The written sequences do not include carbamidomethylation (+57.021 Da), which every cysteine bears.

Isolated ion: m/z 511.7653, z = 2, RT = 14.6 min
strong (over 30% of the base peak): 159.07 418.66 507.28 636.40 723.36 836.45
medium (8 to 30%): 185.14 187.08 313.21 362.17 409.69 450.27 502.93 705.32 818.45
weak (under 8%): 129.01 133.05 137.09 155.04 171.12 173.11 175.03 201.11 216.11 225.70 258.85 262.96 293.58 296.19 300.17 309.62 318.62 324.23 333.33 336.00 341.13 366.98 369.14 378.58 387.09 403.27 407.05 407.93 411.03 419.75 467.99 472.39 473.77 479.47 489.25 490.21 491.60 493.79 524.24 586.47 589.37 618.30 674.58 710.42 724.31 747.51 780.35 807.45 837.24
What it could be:
  SVLSEGHQR[Label:13C(6)15N(4)] (prob. 99%)
Molecular formula: C35[13C]6H69N11[15N]4O15 | Precursor mass error: -1.9 ppm | Order taken from the database: S1-V2
Peak labels:
* 159.07 = a2
* 185.14 = y1
* 187.08 = b2
* 296.19 = y2-NH3
* 300.17 = b3
* 313.21 = y2
* 362.17 = y6^2
* 369.14 = b4-H2O
* 409.69 = y7-H2O^2
* 418.66 = y7^2
* 450.27 = y3
* 502.93 = prec-H2O^2
* 507.28 = y4
* 618.30 = y5-H2O
* 636.40 = y5
* 705.32 = y6-H2O
* 710.42 = b7
* 723.36 = y6
* 724.31 = y6 isotope
* 818.45 = y7-H2O
* 836.45 = y7

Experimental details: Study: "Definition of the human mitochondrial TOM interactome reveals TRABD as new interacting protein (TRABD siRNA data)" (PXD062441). The biological source of the sample is Homo sapiens. The sample: strain: HEK293 Flp-In T-REx; material: whole cell lysate; medium: SILAC DMEM high glucose with 10% dialyzed FBS; time: 72 h after siRNA transfection; silac mix: TRABD siRNA versus non-targeting siRNA. The protein sample was treated with trypsin for digestion. Acquisition details: instrument Orbitrap Ascend, fragmentation HCD. Fragments were measured at unit resolution, so match them within 0.5 m/z.